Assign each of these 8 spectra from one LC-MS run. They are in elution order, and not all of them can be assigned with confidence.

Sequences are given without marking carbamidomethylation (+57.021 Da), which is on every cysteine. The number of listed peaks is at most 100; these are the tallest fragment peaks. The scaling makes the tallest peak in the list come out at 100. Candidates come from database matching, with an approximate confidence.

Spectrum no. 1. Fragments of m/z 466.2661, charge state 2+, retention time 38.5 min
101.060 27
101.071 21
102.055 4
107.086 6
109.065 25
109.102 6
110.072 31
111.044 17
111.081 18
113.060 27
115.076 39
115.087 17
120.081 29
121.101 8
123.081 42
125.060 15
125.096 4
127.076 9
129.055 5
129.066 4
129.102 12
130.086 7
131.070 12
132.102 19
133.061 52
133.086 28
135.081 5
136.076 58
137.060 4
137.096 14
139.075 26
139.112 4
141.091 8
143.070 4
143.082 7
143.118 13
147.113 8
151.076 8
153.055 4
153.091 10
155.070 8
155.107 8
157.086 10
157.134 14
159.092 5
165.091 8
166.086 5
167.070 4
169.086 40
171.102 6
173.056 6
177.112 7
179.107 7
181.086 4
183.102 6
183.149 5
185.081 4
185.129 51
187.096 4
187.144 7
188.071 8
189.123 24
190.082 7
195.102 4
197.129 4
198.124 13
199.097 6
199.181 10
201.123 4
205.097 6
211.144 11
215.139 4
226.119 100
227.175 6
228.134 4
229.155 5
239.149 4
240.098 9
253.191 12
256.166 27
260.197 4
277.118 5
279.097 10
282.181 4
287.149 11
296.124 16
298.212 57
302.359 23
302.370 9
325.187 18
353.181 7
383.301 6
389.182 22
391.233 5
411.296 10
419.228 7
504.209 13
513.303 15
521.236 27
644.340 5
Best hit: AALYPQVGL - leaning
Fragment matches: {"y1": 132.102, "y2": 189.123, "y5": 513.303, "b2": 143.082, "b3": 256.166, "b4": 419.228, "b6": 644.340, "a2": 115.087, "a4": 391.233, "imm. Q": 101.071, "imm. Y": 136.076}

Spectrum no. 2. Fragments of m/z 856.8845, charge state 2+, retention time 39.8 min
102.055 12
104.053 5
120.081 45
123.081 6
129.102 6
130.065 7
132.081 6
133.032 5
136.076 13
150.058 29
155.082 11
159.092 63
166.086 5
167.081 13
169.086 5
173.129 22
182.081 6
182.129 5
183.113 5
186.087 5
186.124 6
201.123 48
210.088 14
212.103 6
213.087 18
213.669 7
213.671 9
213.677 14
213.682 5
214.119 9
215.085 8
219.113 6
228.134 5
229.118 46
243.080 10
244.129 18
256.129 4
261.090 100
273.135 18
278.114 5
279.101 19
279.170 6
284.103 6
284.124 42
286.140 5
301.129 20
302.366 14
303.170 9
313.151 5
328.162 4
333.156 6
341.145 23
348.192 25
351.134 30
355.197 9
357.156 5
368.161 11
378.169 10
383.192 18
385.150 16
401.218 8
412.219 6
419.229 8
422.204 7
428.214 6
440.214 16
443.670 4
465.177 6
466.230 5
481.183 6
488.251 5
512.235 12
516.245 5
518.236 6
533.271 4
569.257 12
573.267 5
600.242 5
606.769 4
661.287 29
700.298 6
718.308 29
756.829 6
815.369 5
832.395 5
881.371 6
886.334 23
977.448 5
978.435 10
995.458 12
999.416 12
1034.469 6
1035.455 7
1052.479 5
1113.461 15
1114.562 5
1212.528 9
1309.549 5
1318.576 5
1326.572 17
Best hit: SLFANGQNYGPGEVEM - confident
Explained intensity: 48%
Order not shown by the fragments: S1-L2, G6-N8, P11-E13
Fragment matches: {"y1": 150.058, "y2": 279.101, "y3": 378.169, "y6": 661.287, "y7": 718.308, "y8": 881.371, "b2": 201.123, "b3": 348.192, "b4": 419.229, "b5": 533.271, "b8": 832.395, "b9": 995.458, "b10": 1052.479, "y2-H2O": 261.090, "y7-H2O": 700.298, "b2-H2O": 183.113, "b4-H2O": 401.218, "b5-NH3": 516.245, "b6-NH3": 573.267, "b8-NH3": 815.369, "b9-H2O": 977.448, "b9-NH3": 978.435, "b10-H2O": 1034.469, "b10-NH3": 1035.455, "b13-NH3": 1318.576, "a2": 173.129, "GPG internal": 212.103, "PGE internal": 284.124, "GEV internal": 286.140, "FAN internal": 333.156, "GPGE internal": 341.145, "PGEV internal": 383.192, "PGEVE internal": 512.235, "imm. E": 102.055, "imm. M": 104.053, "imm. F": 120.081, "imm. Y": 136.076}

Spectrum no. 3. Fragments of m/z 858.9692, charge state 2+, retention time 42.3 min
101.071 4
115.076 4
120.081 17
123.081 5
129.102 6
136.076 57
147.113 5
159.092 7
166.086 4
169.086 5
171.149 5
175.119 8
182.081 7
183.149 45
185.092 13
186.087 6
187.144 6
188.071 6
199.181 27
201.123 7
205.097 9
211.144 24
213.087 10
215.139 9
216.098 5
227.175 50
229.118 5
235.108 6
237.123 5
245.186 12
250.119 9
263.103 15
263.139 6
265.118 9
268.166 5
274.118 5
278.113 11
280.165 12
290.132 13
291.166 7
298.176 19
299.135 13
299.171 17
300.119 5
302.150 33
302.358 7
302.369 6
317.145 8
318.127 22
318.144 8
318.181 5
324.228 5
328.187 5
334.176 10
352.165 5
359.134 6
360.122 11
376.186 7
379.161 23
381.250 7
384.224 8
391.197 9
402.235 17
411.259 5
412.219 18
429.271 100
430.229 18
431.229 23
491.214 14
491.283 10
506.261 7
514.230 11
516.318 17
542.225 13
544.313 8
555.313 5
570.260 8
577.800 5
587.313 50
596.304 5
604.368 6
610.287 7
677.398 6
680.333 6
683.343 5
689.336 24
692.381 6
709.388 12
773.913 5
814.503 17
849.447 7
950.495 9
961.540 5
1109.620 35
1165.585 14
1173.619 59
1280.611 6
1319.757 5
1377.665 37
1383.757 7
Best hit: IGYPIPN(deam)M(ox)PIISLSGK - confident
Explained intensity: 29%
Order not shown by the fragments: I1-G2, P6-N7, P9-I10, S12-L13, S14-G15
Fragment matches: {"y1": 147.113, "y3": 291.166, "y5": 491.283, "y6": 604.368, "y8": 814.503, "y9": 961.540, "y11": 1173.619, "y11++": 587.313, "y13": 1383.757, "y13++": 692.381, "y14++": 773.913, "b3": 334.176, "b4": 431.229, "b5": 544.313, "y1-H2O": 129.102, "y11-CH4SO": 1109.620, "y11-CH4SO++": 555.313, "y13-CH4SO": 1319.757, "a5": 516.318, "GYP internal": 318.144, "PII internal": 324.228, "PN(deam)M(ox) internal": 360.122, "PIIS internal": 411.259, "PIPN(deam)M(ox) internal": 570.260, "PN(deam)M(ox)PII internal": 683.343, "imm. Y": 136.076}

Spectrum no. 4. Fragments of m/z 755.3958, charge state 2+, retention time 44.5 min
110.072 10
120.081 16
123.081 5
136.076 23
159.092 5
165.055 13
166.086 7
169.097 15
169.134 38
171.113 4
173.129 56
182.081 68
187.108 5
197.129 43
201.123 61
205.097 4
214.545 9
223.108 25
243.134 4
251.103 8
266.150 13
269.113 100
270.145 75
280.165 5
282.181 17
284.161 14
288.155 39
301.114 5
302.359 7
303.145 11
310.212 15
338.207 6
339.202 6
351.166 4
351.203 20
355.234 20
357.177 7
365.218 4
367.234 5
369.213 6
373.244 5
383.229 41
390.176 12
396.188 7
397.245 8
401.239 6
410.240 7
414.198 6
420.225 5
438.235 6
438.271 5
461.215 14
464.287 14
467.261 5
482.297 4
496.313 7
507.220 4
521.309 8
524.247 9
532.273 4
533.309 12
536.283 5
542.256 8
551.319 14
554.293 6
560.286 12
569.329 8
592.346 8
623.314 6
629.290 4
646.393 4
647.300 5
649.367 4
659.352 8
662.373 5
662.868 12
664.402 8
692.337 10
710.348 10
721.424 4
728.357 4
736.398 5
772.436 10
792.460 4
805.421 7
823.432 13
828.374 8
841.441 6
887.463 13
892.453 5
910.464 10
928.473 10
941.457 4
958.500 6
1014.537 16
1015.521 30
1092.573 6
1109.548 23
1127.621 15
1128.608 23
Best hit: SISLPALGAGSSSISY - confident
Explained intensity: 46%
Order not shown by the fragments: S1-I2, P5-A6, G8-I14
Fragment matches: {"y1": 182.081, "y2": 269.113, "y9": 828.374, "y10": 941.457, "y12": 1109.548, "b2": 201.123, "b3": 288.155, "b4": 401.239, "b6": 569.329, "y2-H2O": 251.103, "b3-H2O": 270.145, "b4-H2O": 383.229, "b6-H2O": 551.319, "b7-H2O": 664.402, "b8-H2O": 721.424, "b9-H2O": 792.460, "a2": 173.129, "a4": 373.244, "PA internal": 169.097, "LG internal": 171.113, "LPA internal": 282.181, "PALG internal": 339.202, "SLPA internal": 369.213, "PALGA internal": 410.240, "PALGAG internal": 467.261, "imm. Y": 136.076}

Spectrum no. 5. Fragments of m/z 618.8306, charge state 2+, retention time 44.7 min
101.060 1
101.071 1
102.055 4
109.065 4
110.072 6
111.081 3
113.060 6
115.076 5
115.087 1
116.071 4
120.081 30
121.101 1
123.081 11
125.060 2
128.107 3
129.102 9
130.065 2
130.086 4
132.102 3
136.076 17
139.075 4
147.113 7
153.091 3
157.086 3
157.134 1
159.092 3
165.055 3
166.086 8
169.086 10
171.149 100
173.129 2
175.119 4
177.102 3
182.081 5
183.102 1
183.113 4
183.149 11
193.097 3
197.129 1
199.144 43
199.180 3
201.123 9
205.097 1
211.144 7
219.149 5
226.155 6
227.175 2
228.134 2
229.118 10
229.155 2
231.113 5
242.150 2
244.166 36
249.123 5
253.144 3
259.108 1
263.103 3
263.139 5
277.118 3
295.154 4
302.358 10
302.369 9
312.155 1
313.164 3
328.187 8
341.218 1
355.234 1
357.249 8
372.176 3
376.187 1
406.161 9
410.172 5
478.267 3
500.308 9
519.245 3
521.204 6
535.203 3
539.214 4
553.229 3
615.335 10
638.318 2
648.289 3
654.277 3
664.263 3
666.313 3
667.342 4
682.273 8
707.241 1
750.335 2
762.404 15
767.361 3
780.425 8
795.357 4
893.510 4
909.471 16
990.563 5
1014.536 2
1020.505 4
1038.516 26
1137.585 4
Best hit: VVEFFDE(me)LPK - fairly confident
Explained intensity: 62%
Order not shown by the fragments: none
Fragment matches: {"y1": 147.113, "y2": 244.166, "y3": 357.249, "y4": 500.308, "y5": 615.335, "y6": 762.404, "y7": 909.471, "y8": 1038.516, "y9": 1137.585, "b2": 199.144, "b3": 328.187, "y1-H2O": 129.102, "y1-NH3": 130.086, "y2-H2O": 226.155, "y8-H2O": 1020.505, "a2": 171.149, "LP-CO internal": 183.149, "VE-CO internal": 201.123, "LP internal": 211.144, "VE internal": 229.118, "EF-CO internal": 249.123, "EF-H2O internal": 259.108, "FD internal": 263.103, "EF internal": 277.118, "DE(me)L internal": 372.176, "VEF internal": 376.187, "FDE(me) internal": 406.161, "FFD internal": 410.172, "FDE(me)L internal": 519.245, "EFFD internal": 539.214, "FFDE(me) internal": 553.229, "imm. E": 102.055, "imm. F": 120.081}

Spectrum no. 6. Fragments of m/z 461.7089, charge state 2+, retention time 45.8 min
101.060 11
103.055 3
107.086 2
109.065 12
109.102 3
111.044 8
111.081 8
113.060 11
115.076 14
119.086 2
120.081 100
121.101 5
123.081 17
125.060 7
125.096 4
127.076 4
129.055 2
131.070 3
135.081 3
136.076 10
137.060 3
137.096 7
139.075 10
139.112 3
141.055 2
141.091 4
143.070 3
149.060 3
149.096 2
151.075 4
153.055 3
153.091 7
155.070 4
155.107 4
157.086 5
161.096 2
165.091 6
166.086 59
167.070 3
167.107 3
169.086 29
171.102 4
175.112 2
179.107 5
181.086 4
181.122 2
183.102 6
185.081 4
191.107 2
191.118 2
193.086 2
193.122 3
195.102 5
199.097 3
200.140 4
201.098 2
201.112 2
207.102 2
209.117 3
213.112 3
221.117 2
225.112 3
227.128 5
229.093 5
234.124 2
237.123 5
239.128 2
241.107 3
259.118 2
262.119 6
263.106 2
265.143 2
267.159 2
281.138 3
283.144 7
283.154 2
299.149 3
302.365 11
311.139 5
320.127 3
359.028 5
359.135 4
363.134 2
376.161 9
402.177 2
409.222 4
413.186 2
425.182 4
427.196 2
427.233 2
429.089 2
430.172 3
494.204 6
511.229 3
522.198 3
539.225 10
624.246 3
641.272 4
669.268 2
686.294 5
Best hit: YFNNFAF - fairly confident
Explained intensity: 37%
Order not shown by the fragments: Y1-F2
Fragment matches: {"y1": 166.086, "y2": 237.123, "b2": 311.139, "b3": 425.182, "b4": 539.225, "b5": 686.294, "b4-NH3": 522.198, "b5-NH3": 669.268, "a2": 283.144, "a4": 511.229, "FNN internal": 376.161, "imm. F": 120.081, "imm. Y": 136.076}

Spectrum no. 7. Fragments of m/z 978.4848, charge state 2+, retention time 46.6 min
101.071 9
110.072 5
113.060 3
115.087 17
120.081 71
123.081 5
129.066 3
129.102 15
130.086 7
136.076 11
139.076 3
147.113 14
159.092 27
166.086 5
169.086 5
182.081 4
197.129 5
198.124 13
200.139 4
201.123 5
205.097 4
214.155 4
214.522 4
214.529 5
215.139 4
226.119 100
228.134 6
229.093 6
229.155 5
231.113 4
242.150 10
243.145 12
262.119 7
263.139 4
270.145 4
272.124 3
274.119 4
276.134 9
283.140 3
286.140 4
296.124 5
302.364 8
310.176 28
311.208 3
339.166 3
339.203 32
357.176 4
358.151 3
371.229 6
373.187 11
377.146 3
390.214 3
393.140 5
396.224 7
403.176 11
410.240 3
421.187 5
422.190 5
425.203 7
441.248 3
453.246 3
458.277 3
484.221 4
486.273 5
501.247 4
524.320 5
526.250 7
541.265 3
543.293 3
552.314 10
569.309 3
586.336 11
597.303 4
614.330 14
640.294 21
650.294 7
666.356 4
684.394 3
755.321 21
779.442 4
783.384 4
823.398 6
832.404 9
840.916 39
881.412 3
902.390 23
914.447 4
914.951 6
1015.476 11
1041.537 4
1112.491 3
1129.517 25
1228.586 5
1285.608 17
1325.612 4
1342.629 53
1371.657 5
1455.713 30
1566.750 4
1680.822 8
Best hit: GAFPQLGGVNLFDNTDYK - confident
Explained intensity: 72%
Order not shown by the fragments: G1-A2
Fragment matches: {"y1": 147.113, "y2": 310.176, "y3": 425.203, "y4": 526.250, "y5": 640.294, "y6": 755.321, "y7": 902.390, "y8": 1015.476, "y9": 1129.517, "y10": 1228.586, "y11": 1285.608, "y12": 1342.629, "y13": 1455.713, "y15": 1680.822, "y15++": 840.916, "y16++": 914.447, "b2": 129.066, "b3": 276.134, "b4": 373.187, "b5": 501.247, "b6": 614.330, "y1-H2O": 129.102, "y1-NH3": 130.086, "y9-NH3": 1112.491, "y12-NH3": 1325.612, "y14-NH3": 1566.750, "y14-H2O++": 783.384, "y15-NH3++": 832.404, "b5-NH3": 484.221, "b6-NH3": 597.303, "a2": 101.071, "a6": 586.336, "PQ-CO internal": 198.124, "NL-CO internal": 200.139, "QL-CO internal": 214.155, "PQ internal": 226.119, "NL internal": 228.134, "QL internal": 242.150, "PQL internal": 339.203, "FDN internal": 377.146, "PQLG internal": 396.224, "PQLGG internal": 453.246, "FPQL internal": 486.273, "PQLGGV internal": 552.314, "imm. F": 120.081, "imm. Y": 136.076, "y16++ isotope": 914.951}

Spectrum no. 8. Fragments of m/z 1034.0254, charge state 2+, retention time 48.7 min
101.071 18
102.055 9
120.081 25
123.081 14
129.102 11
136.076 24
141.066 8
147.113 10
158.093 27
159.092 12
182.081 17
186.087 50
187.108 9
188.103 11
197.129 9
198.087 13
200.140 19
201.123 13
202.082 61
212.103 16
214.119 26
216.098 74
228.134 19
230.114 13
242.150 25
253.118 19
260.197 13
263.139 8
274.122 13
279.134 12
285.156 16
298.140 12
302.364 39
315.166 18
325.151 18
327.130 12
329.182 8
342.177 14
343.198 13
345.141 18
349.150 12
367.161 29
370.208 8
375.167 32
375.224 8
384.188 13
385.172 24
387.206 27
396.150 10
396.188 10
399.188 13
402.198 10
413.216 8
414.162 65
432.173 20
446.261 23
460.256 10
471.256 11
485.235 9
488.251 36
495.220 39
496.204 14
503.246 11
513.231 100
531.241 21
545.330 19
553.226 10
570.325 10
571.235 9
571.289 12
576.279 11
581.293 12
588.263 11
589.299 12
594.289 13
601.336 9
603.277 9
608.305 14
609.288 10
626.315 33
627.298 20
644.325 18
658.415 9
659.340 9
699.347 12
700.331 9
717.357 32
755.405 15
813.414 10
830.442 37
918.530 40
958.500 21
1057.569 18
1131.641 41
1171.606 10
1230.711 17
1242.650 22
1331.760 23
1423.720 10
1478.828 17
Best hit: NTESVLPNYITQIQVNAY - confident
Explained intensity: 39%
Order not shown by the fragments: N1-T2, P7-I13, Q14-V15
Fragment matches: {"y1": 182.081, "y2": 253.118, "y3": 367.161, "y5": 594.289, "y12": 1423.720, "b2": 216.098, "b3": 345.141, "b4": 432.173, "b5": 531.241, "b6": 644.325, "y3-H2O": 349.150, "b2-H2O": 198.087, "b3-H2O": 327.130, "b4-H2O": 414.162, "b5-H2O": 513.231, "b6-H2O": 626.315, "b6-NH3": 627.298, "a2": 188.103, "a5": 503.246, "VNA internal": 285.156, "QVN internal": 342.177, "ITQ internal": 343.198, "QIQ internal": 370.208, "PNY internal": 375.167, "QVNA internal": 413.216, "TQIQ internal": 471.256, "LPNY internal": 488.251, "PNYIT internal": 589.299, "PNYITQ internal": 717.357, "imm. Q": 101.071, "imm. E": 102.055, "imm. Y": 136.076}

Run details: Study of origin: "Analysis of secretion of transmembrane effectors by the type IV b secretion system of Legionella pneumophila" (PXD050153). The material is from Legionella pneumophila. Proteolysis was carried out with trypsin. MS2 spectra: HCD, acquired on Q Exactive.